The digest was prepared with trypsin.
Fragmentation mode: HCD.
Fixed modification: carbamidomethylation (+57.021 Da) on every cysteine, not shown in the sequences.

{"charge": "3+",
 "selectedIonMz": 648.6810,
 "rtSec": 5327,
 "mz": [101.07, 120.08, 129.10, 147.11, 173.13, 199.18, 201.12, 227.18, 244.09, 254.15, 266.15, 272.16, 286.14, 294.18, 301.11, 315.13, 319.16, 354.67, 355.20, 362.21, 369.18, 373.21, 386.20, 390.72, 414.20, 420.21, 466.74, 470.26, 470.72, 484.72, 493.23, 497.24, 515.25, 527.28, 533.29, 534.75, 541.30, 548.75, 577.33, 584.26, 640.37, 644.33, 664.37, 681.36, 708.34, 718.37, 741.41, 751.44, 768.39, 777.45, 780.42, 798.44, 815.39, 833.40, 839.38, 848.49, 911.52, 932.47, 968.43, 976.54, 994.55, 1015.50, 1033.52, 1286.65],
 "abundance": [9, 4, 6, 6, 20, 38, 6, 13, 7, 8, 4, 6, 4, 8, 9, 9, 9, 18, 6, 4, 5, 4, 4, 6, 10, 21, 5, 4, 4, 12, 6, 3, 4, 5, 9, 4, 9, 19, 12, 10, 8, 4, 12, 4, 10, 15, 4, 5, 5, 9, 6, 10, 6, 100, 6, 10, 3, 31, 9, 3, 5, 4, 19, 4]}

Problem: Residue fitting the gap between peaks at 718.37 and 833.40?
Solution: The distance between the peaks is 115.03, which fits the residue mass of asparagine (N) with deamidation, 115.03.

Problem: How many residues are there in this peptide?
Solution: Its length is 19 residues.

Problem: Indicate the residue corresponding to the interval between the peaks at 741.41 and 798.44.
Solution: The peaks are 57.03 apart, matching glycine (G) with residue mass 57.02.

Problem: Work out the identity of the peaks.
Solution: 147.11 (y1+), 319.16 (y3+), 420.21 (y4+), 533.29 (y5+), 718.37 (y7+), 833.40 (y8+), 932.47 (y9+), 466.74 (y9++), 1033.52 (y10+), 227.18 (b2+), 470.26 (b4+), 541.30 (b5+), 640.37 (b6+), 741.41 (b7+), 798.44 (b8+), 911.52 (b9+), 129.10 (y1-H2O+), 815.39 (y8-H2O+), 1015.50 (y10-H2O+), 1286.65 (y13-H2O+), 780.42 (b8-H2O+), 994.55 (b10-H2O+), 199.18 (a2+), 173.13 (int VT-CO), 201.12 (int VT), 244.09 (int QD), 254.15 (int AVT-H2O), 272.16 (int AVT), 286.14 (int DAV), 301.11 (int N[+0.9840]GQ), 315.13 (int QDA), 373.21 (int TGLT), 414.20 (int QDAV), 101.07 (imm Q)

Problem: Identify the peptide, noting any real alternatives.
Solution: LIQDAVTGLTVN[+0.9840]GQITGDK 0.99

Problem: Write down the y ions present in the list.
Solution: y1, y3, y4, y5, y7, y8, y9 and y10.

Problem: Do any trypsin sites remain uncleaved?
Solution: No, none.

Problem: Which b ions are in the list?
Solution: b2, b4, b5, b6, b7, b8 and b9.